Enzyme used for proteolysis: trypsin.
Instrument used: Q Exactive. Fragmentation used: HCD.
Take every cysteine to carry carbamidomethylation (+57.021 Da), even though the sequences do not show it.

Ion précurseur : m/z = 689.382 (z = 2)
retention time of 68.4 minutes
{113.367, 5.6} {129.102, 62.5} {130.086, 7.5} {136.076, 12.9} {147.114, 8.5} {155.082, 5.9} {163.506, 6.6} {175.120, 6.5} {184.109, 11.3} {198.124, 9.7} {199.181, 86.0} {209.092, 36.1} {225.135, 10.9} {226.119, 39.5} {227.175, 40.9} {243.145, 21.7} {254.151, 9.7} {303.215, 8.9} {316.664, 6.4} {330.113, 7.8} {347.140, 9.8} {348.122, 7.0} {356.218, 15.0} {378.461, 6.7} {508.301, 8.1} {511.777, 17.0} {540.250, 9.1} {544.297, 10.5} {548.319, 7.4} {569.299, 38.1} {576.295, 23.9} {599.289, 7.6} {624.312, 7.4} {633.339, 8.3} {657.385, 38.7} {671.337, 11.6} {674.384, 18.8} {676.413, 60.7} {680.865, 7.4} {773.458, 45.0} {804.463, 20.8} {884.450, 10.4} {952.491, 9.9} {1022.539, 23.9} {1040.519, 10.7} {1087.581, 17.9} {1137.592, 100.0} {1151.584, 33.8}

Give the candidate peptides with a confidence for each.
LIEAM(ox)QPYLRK
Confidence in the match: 99%

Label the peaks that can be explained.
129.102 → y1-H2O
130.086 → y1-NH3
136.076 → Y immonium
147.114 → y1
199.181 → a2
227.175 → b2
303.215 → y2
330.113 → EAM(ox)-H2O internal
347.140 → AM(ox)Q internal
348.122 → EAM(ox) internal
356.218 → b3
511.777 → y8(2+)
544.297 → y9-CH4SO(2+)
576.295 → y9(2+)
657.385 → precursor-CH4SO(2+)
676.413 → y5
680.865 → precursor-NH3(2+)
804.463 → y6
1022.539 → y8
1151.584 → y9

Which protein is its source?
5'-3' exoribonuclease 1 (XRN1, P22147), residues 652 to 662.